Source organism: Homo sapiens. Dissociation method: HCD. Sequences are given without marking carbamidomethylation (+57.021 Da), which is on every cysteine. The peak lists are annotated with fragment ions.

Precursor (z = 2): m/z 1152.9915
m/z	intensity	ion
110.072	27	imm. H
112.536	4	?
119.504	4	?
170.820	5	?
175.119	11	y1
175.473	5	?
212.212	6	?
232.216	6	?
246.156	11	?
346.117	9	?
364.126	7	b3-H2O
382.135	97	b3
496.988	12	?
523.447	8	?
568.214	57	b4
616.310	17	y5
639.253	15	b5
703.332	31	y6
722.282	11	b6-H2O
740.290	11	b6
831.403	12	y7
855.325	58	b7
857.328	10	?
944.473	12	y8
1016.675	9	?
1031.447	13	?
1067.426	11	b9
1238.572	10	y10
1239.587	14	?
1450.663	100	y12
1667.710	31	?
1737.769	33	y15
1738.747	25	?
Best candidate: DEHWATDPDMYLQSPQSER
Probability: 99%
Close rivals: -
Molecular formula: C98H141N27O36S
Calculated monoisotopic mass: 2303.9753 Da
Precursor mass error: -3.0 ppm
Matched intensity: 75%
Source protein: Serine/threonine-protein kinase PAK 6 (PAK6, Q9NQU5)
Residues: 119-137
Observed mass: 2303.968 Da